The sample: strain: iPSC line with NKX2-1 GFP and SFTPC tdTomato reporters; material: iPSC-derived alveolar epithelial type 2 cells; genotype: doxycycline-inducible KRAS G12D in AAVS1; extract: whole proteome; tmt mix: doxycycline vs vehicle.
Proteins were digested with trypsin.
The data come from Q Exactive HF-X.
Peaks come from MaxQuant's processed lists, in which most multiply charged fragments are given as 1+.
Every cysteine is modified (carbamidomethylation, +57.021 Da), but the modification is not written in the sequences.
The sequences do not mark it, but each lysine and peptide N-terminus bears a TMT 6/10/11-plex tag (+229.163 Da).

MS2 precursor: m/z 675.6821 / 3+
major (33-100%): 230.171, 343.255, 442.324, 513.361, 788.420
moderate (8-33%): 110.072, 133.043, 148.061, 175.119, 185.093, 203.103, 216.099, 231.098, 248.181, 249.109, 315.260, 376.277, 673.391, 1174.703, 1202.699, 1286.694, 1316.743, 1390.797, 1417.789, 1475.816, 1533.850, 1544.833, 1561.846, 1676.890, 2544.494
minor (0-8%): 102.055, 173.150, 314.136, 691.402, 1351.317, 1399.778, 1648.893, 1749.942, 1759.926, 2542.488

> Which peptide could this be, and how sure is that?
IVACDGKNTGSNTTE 0.99

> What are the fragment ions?
imm E = 102.055, imm C(cam) = 133.043, y(1)+ = 148.061, TT-H2O internal = 185.093, TT internal = 203.103, NT internal = 216.099, whole tag = 230.171, y(2)-H2O+ = 231.098, y(2)+ = 249.109, a(1)+ = 315.260, b(1)+ = 343.255, b(2)+ = 442.324, b(3)+ = 513.361, b(4)+ = 673.391, b(5)+ = 788.420, a(7)+ = 1174.703, b(7)+ = 1202.699, b(8)+ = 1316.743, b(9)-H2O+ = 1399.778, b(9)+ = 1417.789, a(11)+ = 1533.850, b(11)+ = 1561.846

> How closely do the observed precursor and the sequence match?
The expected m/z is 675.6823, making the error -0.3 ppm.

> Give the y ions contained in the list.
y1 and y2.